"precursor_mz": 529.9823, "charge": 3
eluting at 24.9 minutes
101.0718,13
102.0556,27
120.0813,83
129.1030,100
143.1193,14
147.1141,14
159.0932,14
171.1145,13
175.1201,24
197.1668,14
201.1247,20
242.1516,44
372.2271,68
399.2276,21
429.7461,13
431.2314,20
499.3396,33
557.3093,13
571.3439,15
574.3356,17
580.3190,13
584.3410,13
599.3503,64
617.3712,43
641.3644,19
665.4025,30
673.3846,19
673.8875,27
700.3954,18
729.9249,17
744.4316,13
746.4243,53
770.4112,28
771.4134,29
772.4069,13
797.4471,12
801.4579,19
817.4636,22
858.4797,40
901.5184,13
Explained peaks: imm. Q = 101.0718, imm. F = 120.0813, y1-18 = 129.1030, y1 = 147.1141, y9^2 = 429.7461, y5-17 = 557.3093, y5 = 574.3356, b5-18 = 599.3503, b5 = 617.3712, y13^2 = 673.8875, y7 = 744.4316, y8 = 801.4579, y9 = 858.4797, b9 = 901.5184
Potential peptides:
* KIIFDIGGGIQNGKK (0.99)
Modified residues: none; Error: +6.7 ppm; Share of listed intensity explained: 43%; Bond coverage: 8 of 14; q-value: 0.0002; Protein: NADH:ubiquinone reductase (H+-translocating) (DEACI_0615, A0A8S0WF70); Position in protein: 433-447; Precursor neutral mass: 1586.925 Da; Order taken from the database: K1-I2, I3-D5, Q11-K14
Further peaks fit a co-eluting peptide: AGLAFGGIPAGK, charge 2, m/z 529.81; its peaks: b3 = 242.1516, y4 = 372.2271, y8 = 746.4243, y9 = 817.4636

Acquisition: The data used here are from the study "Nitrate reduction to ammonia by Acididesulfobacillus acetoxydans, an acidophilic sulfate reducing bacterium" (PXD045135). Sampled organism(s): Acididesulfobacillus acetoxydans. Conditions of this sample: strain: DSM 29876; material: cells; medium: anoxic basal medium with glycerol and yeast extract; time: mid-exponential phase; treatment: sulfate as electron acceptor (20 mM sulfate). The protease here was trypsin. Which instrument and fragmentation? Orbitrap Exploris 480 and HCD.